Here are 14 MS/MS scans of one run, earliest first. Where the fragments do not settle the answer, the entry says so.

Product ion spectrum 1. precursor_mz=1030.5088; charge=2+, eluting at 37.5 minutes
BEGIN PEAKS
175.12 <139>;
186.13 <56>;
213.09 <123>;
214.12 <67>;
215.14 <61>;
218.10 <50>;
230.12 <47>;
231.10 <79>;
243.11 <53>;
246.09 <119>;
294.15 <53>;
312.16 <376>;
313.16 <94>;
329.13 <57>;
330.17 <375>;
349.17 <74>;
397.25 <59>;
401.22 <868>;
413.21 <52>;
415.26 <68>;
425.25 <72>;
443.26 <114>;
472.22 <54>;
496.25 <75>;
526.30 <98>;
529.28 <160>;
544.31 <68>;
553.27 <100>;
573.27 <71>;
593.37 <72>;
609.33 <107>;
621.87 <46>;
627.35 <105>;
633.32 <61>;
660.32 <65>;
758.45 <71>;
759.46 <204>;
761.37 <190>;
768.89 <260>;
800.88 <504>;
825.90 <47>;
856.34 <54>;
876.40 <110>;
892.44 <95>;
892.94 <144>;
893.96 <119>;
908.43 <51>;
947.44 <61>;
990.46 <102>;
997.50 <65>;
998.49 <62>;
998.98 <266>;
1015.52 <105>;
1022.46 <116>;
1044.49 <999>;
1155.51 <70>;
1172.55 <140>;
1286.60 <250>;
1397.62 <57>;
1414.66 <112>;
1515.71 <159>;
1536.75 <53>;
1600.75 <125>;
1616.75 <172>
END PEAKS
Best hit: ETVITTQNQPADTMQPER with an M+1 precursor
Probability correct: 99%
Bond coverage: 15 of 17
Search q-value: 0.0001
Peak assignments: 1044.49 [y(9)] | 401.22 [y(3)] | 312.16 [b(3)-H2O] | 330.17 [b(3)] | 1286.60 [y(11)] | 761.37 [y(6)] | 1616.75 [y(14)] | 529.28 [y(4)] | 1515.71 [y(13)] | 1172.55 [y(10)] | 175.12 [y(1)] | 213.09 [b(2)-H2O] | 443.26 [b(4)] | 1414.66 [y(12)] | 876.40 [y(7)] | 1015.52 [b(9)] | 627.35 [b(6)-H2O] | 526.30 [b(5)-H2O] | 231.10 [b(2)] | 425.25 [b(4)-H2O] | 544.31 [b(5)] | 415.26 [a(4)] | 997.50 [b(9)-H2O] | 660.32 [y(5)] | 998.49 [b(9)-NH3] | 947.44 [y(8)] | 215.14 [internal IT] | 1397.62 [y(12)-NH3] | 472.22 [internal TQNQ] | 243.11 [internal QN] | 230.12 [internal TQ]

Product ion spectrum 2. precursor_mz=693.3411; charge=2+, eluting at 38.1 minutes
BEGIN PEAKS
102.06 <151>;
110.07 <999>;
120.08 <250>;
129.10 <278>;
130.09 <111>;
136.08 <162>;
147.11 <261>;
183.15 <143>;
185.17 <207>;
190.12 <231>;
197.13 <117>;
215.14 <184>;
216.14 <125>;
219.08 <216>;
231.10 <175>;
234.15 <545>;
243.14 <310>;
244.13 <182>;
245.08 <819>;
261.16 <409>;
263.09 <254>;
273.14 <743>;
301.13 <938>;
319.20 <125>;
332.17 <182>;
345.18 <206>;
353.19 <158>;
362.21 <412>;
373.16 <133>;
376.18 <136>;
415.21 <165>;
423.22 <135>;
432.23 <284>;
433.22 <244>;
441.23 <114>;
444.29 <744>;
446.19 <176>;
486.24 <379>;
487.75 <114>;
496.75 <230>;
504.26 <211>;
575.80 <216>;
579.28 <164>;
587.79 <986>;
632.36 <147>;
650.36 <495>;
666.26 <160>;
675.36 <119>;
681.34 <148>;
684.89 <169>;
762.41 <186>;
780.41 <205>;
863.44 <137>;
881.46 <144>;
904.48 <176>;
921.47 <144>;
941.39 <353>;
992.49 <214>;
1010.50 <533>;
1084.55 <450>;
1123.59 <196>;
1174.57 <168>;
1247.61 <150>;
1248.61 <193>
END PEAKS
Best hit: GHTVGAGTVTEIED
Probability correct: 85%
Bond coverage: 5 of 13
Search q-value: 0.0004
Peak assignments: 110.07 [immonium H] | 245.08 [y(2)-H2O] | 1010.50 [b(11)] | 432.23 [b(10)-H2O++] | 263.09 [y(2)] | 496.75 [b(11)-H2O++] | 992.49 [b(11)-H2O] | 780.41 [b(9)] | 1123.59 [b(12)] | 762.41 [b(9)-H2O] | 332.17 [b(8)-H2O++] | 102.06 [immonium E] | 681.34 [b(8)] | 881.46 [b(10)] | 863.44 [b(10)-H2O] | 376.18 [y(3)] | 441.23 [b(10)++]

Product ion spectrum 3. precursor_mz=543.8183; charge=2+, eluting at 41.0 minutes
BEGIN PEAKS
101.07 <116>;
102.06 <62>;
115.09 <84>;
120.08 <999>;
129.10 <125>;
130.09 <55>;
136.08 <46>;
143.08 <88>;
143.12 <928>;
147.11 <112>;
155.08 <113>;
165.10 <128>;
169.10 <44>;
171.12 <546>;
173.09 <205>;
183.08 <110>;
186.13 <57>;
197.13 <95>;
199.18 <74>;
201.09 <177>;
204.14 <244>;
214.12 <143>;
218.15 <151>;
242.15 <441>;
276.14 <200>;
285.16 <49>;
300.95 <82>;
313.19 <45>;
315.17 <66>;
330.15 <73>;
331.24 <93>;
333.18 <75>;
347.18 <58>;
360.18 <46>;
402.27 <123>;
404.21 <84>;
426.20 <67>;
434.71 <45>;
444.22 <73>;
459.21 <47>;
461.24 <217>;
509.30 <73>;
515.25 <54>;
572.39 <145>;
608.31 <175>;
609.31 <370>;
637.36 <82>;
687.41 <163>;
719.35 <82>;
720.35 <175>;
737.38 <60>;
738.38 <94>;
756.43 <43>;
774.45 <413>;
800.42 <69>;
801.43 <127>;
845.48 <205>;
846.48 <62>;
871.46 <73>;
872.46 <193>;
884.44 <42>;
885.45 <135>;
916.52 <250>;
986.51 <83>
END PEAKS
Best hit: GIAASN[Deamidated]GIAIAK
Probability correct: 99%
Bond coverage: 9 of 11
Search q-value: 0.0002
Peak assignments: 143.12 [a(2)] | 171.12 [b(2)] | 242.15 [b(3)] | 774.45 [y(8)] | 916.52 [y(10)] | 845.48 [y(9)] | 687.41 [y(7)] | 218.15 [y(2)] | 572.39 [y(6)] | 129.10 [y(1)-H2O] | 402.27 [y(4)] | 147.11 [y(1)] | 331.24 [y(3)] | 130.09 [y(1)-NH3] | 515.25 [b(6)] | 313.19 [b(4)] | 756.43 [y(8)-H2O]

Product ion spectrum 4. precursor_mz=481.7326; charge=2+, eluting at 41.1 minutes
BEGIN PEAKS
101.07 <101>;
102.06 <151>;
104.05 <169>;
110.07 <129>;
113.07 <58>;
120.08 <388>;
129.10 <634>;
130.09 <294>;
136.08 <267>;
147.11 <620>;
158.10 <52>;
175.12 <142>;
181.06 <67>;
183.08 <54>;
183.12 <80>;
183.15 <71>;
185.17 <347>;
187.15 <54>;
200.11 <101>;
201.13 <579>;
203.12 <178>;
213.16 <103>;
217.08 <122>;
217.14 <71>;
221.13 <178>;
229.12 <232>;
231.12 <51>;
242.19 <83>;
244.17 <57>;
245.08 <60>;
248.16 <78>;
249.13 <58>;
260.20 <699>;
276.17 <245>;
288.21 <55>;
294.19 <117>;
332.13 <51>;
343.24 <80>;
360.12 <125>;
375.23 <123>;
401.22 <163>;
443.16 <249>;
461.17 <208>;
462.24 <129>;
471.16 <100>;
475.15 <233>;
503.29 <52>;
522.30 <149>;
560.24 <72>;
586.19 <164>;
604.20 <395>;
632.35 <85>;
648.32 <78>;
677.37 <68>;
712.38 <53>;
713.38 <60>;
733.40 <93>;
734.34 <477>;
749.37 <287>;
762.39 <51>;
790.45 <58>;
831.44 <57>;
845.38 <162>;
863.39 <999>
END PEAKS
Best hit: VED[Dehydrated]DFDIK
Probability correct: 45%
Could also be: VEDD[Dehydrated]FDIK, 45%
The peaks do not settle the modification site.
Peak assignments (best match): 863.39 [y(7)] | 260.20 [y(2)] | 129.10 [y(1)-H2O] | 147.11 [y(1)] | 201.13 [a(2)] | 734.34 [y(6)] | 120.08 [immonium F] | 130.09 [y(1)-NH3] | 475.15 [internal D[Dehydrated]DFD] | 229.12 [b(2)] | 845.38 [y(7)-H2O] | 102.06 [immonium E] | 522.30 [y(4)] | 360.12 [internal D[Dehydrated]DF] | 375.23 [y(3)] | 242.19 [y(2)-H2O]

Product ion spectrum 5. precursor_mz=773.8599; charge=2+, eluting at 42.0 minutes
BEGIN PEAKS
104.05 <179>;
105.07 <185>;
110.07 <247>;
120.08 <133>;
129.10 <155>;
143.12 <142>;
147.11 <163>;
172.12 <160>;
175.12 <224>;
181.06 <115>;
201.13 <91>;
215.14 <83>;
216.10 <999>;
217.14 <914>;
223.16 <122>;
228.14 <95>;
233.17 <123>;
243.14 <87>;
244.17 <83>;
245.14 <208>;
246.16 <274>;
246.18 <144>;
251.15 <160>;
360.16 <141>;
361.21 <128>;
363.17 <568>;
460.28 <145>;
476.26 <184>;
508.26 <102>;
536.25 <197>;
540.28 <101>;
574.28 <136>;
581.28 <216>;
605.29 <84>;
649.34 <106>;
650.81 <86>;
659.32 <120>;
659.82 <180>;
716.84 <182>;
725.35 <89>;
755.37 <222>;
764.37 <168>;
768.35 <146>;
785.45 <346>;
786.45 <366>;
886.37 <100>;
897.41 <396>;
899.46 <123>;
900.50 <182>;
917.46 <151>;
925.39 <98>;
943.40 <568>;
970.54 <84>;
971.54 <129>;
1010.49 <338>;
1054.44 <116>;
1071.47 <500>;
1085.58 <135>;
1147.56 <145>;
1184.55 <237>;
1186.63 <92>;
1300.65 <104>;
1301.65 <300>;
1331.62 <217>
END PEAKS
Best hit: SQFLQGSW[Dioxidation]NYER
Probability correct: 85%
Bond coverage: 7 of 11
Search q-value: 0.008
Peak assignments: 216.10 [b(2)] | 363.17 [b(3)] | 943.40 [y(7)] | 1071.47 [y(8)] | 1184.55 [y(9)] | 175.12 [y(1)] | 1331.62 [y(10)] | 581.28 [y(4)] | 476.26 [b(4)] | 120.08 [immonium F] | 1054.44 [y(8)-NH3] | 886.37 [y(6)] | 925.39 [y(7)-H2O]

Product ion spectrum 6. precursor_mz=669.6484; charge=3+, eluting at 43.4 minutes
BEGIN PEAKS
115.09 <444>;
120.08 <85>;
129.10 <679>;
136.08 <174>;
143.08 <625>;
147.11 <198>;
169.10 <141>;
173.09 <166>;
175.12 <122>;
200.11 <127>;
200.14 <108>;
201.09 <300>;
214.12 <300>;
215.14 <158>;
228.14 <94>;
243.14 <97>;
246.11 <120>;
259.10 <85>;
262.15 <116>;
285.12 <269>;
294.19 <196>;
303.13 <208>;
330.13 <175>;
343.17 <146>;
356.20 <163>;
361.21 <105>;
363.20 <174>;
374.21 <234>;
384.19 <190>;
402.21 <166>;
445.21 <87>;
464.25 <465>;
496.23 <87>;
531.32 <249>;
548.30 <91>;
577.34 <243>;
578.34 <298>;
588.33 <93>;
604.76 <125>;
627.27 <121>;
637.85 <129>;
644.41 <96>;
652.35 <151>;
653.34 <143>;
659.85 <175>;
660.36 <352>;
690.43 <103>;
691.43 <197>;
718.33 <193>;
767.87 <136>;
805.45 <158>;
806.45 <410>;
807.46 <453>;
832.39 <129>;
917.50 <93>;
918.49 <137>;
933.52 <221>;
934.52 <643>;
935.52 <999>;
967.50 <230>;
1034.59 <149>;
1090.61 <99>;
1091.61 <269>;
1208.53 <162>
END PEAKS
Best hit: AAAEEVNISEDHIMMAM[Oxidation]K with an M+1 precursor
Probability correct: 55%
Could also be: AAAEEVNISEDHIMM[Oxidation]AMK with an M+1 precursor, 45%
The peaks do not settle the modification site.
Peak assignments (best match): 129.10 [y(1)-H2O] | 143.08 [b(2)] | 115.09 [a(2)] | 214.12 [b(3)] | 147.11 [y(1)] | 718.33 [y(12)++] | 1208.53 [y(10)] | 343.17 [b(4)] | 767.87 [y(13)++] | 832.39 [y(14)++] | 604.76 [y(10)++] | 627.27 [y(5)] | 496.23 [y(4)]

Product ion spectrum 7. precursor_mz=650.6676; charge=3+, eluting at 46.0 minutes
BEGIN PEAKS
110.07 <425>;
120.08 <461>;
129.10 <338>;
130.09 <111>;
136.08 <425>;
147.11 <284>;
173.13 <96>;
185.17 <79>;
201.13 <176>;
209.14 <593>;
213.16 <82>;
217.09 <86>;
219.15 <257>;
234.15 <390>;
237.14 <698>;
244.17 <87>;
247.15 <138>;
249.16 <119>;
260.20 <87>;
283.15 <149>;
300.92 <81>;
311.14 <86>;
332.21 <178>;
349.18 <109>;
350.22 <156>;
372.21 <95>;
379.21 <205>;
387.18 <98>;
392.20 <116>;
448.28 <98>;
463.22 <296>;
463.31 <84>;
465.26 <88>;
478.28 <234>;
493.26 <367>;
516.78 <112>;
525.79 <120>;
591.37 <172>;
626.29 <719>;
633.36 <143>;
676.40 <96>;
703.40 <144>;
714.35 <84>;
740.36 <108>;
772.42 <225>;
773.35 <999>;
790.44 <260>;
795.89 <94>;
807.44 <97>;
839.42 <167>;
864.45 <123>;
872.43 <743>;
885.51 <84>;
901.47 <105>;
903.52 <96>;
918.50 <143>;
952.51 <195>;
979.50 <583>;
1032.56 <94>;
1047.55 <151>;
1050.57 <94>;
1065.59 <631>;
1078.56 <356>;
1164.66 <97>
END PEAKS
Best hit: LQHVLTDN[Deamidated]GVVFYNDSK
Probability correct: 98%
Bond coverage: 12 of 16
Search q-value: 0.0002
Peak assignments: 773.35 [y(6)] | 872.43 [y(7)] | 626.29 [y(5)] | 237.14 [internal HV] | 209.14 [internal HV-CO] | 979.50 [b(9)] | 120.08 [immonium F] | 110.07 [immonium H] | 136.08 [immonium Y] | 234.15 [y(2)] | 1078.56 [b(10)] | 129.10 [y(1)-H2O] | 463.22 [y(4)] | 147.11 [y(1)] | 219.15 [internal VF-CO] | 478.28 [b(4)] | 379.21 [b(3)] | 591.37 [b(5)] | 283.15 [internal FY-CO] | 247.15 [internal VF] | 130.09 [y(1)-NH3] | 349.18 [y(3)] | 387.18 [y(6)++] | 807.44 [b(7)] | 1050.57 [a(10)] | 311.14 [internal FY] | 217.09 [internal TD] | 213.16 [internal VL] | 185.17 [internal VL-CO]

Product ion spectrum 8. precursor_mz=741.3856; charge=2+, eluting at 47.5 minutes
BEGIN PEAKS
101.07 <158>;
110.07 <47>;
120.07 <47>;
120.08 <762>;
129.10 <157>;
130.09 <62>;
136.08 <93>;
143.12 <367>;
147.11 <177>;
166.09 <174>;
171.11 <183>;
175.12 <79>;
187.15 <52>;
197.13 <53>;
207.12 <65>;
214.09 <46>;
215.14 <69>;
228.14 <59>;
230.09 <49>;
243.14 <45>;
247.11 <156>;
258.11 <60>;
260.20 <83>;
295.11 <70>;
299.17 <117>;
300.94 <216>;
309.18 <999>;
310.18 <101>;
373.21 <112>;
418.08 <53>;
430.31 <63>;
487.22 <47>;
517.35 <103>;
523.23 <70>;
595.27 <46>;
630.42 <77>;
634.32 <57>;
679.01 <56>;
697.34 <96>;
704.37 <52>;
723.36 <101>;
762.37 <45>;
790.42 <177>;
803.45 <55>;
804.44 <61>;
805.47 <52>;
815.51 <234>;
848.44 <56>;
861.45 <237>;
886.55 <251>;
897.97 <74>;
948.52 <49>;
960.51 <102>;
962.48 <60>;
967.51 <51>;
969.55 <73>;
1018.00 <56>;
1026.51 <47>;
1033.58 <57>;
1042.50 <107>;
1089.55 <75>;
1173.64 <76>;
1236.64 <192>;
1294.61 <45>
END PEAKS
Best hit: DGGAFM[Oxidation]AGQISGLIK with an M+1 precursor
Probability correct: 99%
Bond coverage: 7 of 14
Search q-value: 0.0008
Peak assignments: 120.08 [immonium F] | 886.55 [y(9)] | 815.51 [y(8)] | 147.11 [y(1)] | 101.07 [immonium Q] | 129.10 [y(1)-H2O] | 299.17 [internal GQI] | 260.20 [y(2)] | 630.42 [y(6)] | 430.31 [y(4)] | 130.09 [y(1)-NH3] | 1033.58 [y(10)]

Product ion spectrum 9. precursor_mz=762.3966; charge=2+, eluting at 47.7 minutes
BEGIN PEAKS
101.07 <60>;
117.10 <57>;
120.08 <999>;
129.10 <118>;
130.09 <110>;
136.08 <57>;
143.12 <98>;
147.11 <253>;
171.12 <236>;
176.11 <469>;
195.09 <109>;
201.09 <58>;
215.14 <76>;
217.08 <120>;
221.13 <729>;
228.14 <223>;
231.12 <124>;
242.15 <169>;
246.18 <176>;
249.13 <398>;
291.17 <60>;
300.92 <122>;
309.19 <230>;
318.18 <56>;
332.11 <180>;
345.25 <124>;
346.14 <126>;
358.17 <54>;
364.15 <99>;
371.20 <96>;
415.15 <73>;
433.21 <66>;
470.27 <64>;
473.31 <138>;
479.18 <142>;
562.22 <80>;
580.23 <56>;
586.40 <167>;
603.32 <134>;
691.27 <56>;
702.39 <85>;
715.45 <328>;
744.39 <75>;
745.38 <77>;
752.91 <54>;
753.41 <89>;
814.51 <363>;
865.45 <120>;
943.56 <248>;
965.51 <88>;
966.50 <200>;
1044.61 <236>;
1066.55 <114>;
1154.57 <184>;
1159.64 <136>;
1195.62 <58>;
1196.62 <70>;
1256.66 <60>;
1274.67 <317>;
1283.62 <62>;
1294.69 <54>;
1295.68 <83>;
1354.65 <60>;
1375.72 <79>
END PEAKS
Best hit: FTDDTEVELQVVK with an M+1 precursor
Probability correct: 99%
Bond coverage: 12 of 12
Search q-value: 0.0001
Peak assignments: 120.08 [immonium F] | 221.13 [a(2)] | 249.13 [b(2)] | 814.51 [y(7)] | 715.45 [y(6)] | 1274.67 [y(11)] | 147.11 [y(1)] | 943.56 [y(8)] | 1044.61 [y(9)] | 228.14 [internal QV] | 332.11 [internal TDD] | 246.18 [y(2)] | 242.15 [internal LQ] | 586.40 [y(5)] | 479.18 [b(4)] | 473.31 [y(4)] | 1159.64 [y(10)] | 346.14 [b(3)-H2O] | 231.12 [b(2)-H2O] | 345.25 [y(3)] | 217.08 [internal TD] | 129.10 [y(1)-H2O] | 130.09 [y(1)-NH3] | 364.15 [b(3)] | 371.20 [internal ELQ] | 562.22 [b(5)-H2O] | 1375.72 [y(12)] | 470.27 [internal VELQ] | 1256.66 [y(11)-H2O] | 101.07 [immonium Q] | 580.23 [b(5)] | 691.27 [b(6)-H2O] | 358.17 [internal EVE]

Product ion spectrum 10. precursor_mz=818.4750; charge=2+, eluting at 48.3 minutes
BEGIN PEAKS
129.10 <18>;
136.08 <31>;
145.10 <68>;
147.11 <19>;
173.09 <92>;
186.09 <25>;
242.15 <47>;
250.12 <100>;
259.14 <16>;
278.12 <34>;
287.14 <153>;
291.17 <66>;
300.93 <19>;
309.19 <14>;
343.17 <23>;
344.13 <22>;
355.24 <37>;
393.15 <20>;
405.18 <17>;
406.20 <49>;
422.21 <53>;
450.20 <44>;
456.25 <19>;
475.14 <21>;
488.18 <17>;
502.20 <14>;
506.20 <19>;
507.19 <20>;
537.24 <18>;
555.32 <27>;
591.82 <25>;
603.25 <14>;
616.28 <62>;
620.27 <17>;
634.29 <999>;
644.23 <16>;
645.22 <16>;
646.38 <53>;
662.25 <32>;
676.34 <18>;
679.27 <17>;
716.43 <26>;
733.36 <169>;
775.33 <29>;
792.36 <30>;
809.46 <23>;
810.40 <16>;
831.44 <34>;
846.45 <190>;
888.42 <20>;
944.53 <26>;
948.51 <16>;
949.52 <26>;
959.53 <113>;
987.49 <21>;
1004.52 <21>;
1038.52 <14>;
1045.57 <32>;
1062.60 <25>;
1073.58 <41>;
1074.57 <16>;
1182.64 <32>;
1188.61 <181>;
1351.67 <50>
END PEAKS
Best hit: LQLVHTLN[Deamidated]GSGLAVGR
Probability correct: 50%
Peak assignments: 242.15 [b(2)] | 355.24 [b(3)] | 831.44 [y(9)] | 1182.64 [y(12)] | 1045.57 [y(11)] | 944.53 [y(10)] | 591.82 [y(12)++] | 809.46 [prec-H2O++]

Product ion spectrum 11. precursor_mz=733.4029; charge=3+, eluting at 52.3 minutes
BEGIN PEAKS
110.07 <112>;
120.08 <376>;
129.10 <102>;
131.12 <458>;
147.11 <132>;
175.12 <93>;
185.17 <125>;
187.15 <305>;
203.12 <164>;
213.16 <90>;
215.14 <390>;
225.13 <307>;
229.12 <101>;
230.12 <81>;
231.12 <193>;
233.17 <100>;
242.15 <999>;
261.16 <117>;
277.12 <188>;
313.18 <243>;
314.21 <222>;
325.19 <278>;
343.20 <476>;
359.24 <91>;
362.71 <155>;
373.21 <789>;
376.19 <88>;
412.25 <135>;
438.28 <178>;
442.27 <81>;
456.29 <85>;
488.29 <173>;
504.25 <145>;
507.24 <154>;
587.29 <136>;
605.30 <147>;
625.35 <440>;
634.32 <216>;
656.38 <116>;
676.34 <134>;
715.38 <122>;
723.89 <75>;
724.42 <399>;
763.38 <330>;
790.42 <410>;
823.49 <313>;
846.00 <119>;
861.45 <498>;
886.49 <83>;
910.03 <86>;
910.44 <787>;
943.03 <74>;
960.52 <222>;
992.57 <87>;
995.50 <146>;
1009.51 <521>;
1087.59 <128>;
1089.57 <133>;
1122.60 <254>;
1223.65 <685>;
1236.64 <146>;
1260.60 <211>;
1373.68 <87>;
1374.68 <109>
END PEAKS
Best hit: DDFESLRPAASAIVVHEIAR with an M+2 precursor
Probability correct: 90%
Bond coverage: 8 of 19
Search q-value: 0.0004
Peak assignments: 343.20 [internal ASAI] | 625.35 [y(5)] | 724.42 [y(6)] | 120.08 [immonium F] | 823.49 [y(7)] | 313.18 [y(5)++] | 1260.60 [b(12)] | 488.29 [y(4)] | 362.71 [y(6)++] | 412.25 [y(7)++] | 110.07 [immonium H] | 1374.68 [b(13) isotope] | 175.12 [y(1)] | 359.24 [y(3)] | 1373.68 [b(13)] | 910.03 [y(17)++] | 230.12 [internal AAS]

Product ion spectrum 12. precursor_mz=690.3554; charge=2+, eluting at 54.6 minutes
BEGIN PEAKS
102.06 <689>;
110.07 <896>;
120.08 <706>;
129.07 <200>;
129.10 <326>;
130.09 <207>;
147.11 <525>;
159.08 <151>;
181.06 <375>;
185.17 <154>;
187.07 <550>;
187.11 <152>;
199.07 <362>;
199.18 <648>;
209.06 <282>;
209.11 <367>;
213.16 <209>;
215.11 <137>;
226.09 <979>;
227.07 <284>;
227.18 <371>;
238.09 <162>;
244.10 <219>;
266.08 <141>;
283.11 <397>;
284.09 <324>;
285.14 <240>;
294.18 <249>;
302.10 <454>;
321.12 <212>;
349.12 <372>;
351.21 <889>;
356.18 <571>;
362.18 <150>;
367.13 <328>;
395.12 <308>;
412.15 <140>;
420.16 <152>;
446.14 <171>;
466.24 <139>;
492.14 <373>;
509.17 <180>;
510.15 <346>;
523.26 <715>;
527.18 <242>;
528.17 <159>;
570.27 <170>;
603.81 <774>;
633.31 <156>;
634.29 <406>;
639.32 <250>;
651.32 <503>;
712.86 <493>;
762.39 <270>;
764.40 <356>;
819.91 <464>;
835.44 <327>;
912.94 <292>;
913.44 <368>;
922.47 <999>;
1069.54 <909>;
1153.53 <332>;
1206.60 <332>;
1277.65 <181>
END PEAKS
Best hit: unknown

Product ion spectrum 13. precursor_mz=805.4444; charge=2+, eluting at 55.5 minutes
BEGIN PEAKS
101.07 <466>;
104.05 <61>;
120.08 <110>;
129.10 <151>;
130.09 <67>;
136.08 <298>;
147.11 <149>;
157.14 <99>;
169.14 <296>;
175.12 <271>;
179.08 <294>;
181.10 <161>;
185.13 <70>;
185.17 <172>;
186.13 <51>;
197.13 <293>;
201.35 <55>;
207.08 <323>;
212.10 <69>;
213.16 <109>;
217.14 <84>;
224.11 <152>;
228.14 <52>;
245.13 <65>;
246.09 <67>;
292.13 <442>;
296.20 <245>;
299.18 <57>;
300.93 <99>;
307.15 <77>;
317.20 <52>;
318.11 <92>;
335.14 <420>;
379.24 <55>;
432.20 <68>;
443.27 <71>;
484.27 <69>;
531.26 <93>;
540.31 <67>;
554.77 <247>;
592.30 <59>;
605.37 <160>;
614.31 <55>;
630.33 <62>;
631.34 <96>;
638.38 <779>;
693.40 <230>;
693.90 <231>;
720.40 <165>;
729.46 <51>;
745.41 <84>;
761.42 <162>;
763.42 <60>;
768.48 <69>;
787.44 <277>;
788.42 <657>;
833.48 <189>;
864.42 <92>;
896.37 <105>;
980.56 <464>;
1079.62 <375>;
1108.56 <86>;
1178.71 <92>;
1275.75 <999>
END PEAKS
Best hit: [Carbamyl]-YQPVVFLDATTGKK
Probability correct: 80%
Peak assignments: 1275.75 [y(12)] | 638.38 [y(12)++] | 101.07 [immonium Q] | 980.56 [y(9)] | 335.14 [b(2)] | 1079.62 [y(10)] | 207.08 [b(1)] | 136.08 [immonium Y] | 169.14 [internal PV-CO] | 179.08 [a(1)] | 197.13 [internal PV] | 296.20 [internal PVV] | 693.90 [y(13)-NH3++] | 693.40 [y(13)-H2O++] | 833.48 [y(8)] | 720.40 [y(7)] | 605.37 [y(6)] | 129.10 [y(1)-H2O] | 147.11 [y(1)] | 120.08 [immonium F] | 531.26 [b(4)] | 318.11 [b(2)-NH3] | 307.15 [a(2)] | 443.27 [internal PVVF] | 432.20 [b(3)] | 540.31 [y(10)++] | 130.09 [y(1)-NH3] | 630.33 [b(5)] | 186.13 [internal GK]

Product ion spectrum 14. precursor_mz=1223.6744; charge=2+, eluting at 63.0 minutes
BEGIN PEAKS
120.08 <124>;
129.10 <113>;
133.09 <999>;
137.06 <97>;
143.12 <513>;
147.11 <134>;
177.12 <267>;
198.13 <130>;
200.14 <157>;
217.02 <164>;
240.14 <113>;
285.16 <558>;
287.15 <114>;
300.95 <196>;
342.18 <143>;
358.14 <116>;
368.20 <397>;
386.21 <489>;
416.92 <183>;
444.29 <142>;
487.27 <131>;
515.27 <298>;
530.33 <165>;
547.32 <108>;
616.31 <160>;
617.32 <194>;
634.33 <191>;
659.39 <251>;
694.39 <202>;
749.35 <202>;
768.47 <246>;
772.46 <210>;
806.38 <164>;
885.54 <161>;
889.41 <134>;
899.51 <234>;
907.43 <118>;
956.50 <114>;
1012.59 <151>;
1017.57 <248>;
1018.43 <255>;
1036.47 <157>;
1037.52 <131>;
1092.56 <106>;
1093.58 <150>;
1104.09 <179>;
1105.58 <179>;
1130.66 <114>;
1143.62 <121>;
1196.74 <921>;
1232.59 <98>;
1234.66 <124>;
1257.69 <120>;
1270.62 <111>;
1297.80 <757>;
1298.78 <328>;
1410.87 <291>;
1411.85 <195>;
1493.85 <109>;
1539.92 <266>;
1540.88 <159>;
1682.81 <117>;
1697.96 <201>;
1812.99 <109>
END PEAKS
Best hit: [Carbamidomethyl]-LNTFTDGTEITPTLLIENGIVK
Probability correct: 75%
Peak assignments: 1196.74 [y(11)] | 1297.80 [y(12)] | 285.16 [b(2)] | 143.12 [a(1)] | 386.21 [b(3)] | 368.20 [b(3)-H2O] | 515.27 [b(4)-H2O] | 1410.87 [y(13)] | 1539.92 [y(14)] | 659.39 [y(6)] | 772.46 [y(7)] | 749.35 [b(6)] | 1697.96 [y(16)] | 634.33 [b(5)] | 530.33 [y(5)] | 806.38 [b(7)] | 885.54 [y(8)] | 616.31 [b(5)-H2O] | 1036.47 [b(9)] | 889.41 [b(8)-H2O] | 147.11 [y(1)] | 120.08 [immonium F] | 907.43 [b(8)] | 129.10 [y(1)-H2O] | 1812.99 [y(17)] | 1232.59 [b(11)-H2O]

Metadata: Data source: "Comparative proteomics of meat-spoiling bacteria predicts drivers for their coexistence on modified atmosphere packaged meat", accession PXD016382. Sample details: material: bacterial cells; medium: meat simulation medium; time: exponential growth phase. Digestion: trypsin. Peptides were fragmented with HCD and the spectra were recorded on Q Exactive HF-X.